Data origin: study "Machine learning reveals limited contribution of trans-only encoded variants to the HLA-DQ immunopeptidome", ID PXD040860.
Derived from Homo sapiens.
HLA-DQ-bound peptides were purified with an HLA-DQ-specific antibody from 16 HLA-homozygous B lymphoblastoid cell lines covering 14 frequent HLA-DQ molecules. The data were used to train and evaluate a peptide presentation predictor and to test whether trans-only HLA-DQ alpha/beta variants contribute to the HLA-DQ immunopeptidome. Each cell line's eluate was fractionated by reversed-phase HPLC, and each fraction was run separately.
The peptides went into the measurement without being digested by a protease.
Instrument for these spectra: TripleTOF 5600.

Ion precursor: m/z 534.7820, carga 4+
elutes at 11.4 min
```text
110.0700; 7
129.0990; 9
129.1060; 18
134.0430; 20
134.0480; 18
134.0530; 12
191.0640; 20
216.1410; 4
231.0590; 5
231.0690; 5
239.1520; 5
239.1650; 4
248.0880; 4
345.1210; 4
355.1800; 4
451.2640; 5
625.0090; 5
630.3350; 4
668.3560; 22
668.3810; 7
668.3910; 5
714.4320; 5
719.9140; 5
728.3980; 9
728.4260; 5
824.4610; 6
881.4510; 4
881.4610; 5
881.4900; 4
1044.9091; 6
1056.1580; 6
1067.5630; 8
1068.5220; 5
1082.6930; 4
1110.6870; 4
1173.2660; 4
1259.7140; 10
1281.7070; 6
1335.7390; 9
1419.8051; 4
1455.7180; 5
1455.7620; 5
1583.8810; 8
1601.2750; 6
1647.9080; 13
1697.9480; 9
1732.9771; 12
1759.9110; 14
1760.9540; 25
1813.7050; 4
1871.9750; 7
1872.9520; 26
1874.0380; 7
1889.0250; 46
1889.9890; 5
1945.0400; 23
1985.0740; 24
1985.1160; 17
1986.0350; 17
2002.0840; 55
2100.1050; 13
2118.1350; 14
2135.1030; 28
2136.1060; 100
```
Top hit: KNSKFHRVIKDFM(+15.99)IQGGD, probable
Elemental formula: C94H150N28O27S | Precursor error: +2.0 ppm | Bonds covered: 6 of 17 | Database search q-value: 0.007 | Source protein: Peptidyl-prolyl cis-trans isomerase B (PPIB, P23284) | Species: Homo sapiens
Explained peaks:
ion	m/z
p	2136.11
b15	1889.03
b14	1760.95
b17-H2O	1985.07
b17³⁺	668.36
y1	134.04
y2	191.06
b17-NH3	1986.04
b13	1647.91
a14	1732.98
b11-H2O	1335.74
b13-CH4SO	1583.88
b15-NH3	1871.98
b11-H2O²⁺	668.38
immonium H	110.07
b13²⁺	824.46
b7-NH3	881.46
b15³⁺	630.34
y3	248.09
b9	1110.69